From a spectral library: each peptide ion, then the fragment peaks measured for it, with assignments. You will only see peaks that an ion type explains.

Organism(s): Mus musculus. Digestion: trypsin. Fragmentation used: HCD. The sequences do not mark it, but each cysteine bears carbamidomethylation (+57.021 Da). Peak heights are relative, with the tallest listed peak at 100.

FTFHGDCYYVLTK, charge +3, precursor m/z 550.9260
120.081 [100.0] Imm-F
129.102 [23.5] y1-H2O
130.086 [12.9] y1-NH3
133.043 [4.8] Imm-C(cam)
136.076 [77.5] Imm-Y
147.113 [26.1] y1
185.165 [5.4] internal-VL-CO
187.143 [4.3] internal-LT-CO
213.160 [4.7] internal-VL
215.139 [7.9] internal-LT
221.128 [16.2] a2
230.148 [6.1] y2-H2O
235.144 [5.7] internal-YV-CO
248.160 [28.5] y2
249.124 [5.0] b2
263.139 [5.8] internal-YV
285.134 [8.5] internal-FH
310.113 [5.1] internal-HGD
343.235 [2.8] y3-H2O
361.244 [24.8] y3
386.179 [5.8] internal-TFH
460.312 [19.4] y4
623.378 [21.3] y5
628.292 [21.4] y10 2+
701.828 [3.8] y11 2+
705.299 [7.4] b6
752.352 [8.1] y12 2+
786.440 [7.2] y6
837.338 [3.5] a7
865.327 [12.3] b7
1028.386 [5.9] b8
1118.518 [11.3] y9
1191.465 [3.3] b9
How sure: confident

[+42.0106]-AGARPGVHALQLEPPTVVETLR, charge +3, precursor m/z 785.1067
175.119 [11.7] y1
186.124 [7.8] y3-H2O 2+
201.122 [2.9] internal-TV
214.119 [9.0] a3
242.148 [4.1] internal-LQ
288.203 [8.6] y2
371.189 [2.9] internal-QLE
394.711 [27.1] b8 2+
398.212 [3.7] b4
430.230 [40.3] b9 2+
457.765 [4.3] y8 2+
486.773 [20.7] b10 2+
506.295 [49.8] y9 2+
550.802 [59.9] b11 2+
607.345 [19.8] b12 2+
617.362 [5.2] y5
651.358 [13.3] b7
671.865 [31.5] b13 2+
788.417 [7.8] b8
859.453 [9.2] b9
914.532 [19.2] y8
972.544 [10.4] b10
1011.583 [100.0] y9
1140.627 [18.5] y10
1253.713 [15.8] y11
1314.728 [5.9] a13
1342.725 [24.4] b13
1381.768 [7.0] y12
How sure: confident

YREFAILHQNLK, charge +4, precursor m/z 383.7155
110.071 [27.0] Imm-H
120.081 [76.6] Imm-F
129.102 [100.0] y1-H2O
130.086 [34.7] y1-NH3
136.076 [34.5] Imm-Y
147.112 [45.0] y1
260.196 [37.6] y2
303.144 [15.8] b2-NH3
320.179 [30.4] y5 2+
376.724 [16.4] y6 2+
421.219 [12.0] a3
449.213 [25.3] b3
468.784 [7.4] y8 2+
502.301 [11.8] y4
568.282 [9.6] a4
596.281 [16.3] b4
639.354 [22.1] y5
How sure: confident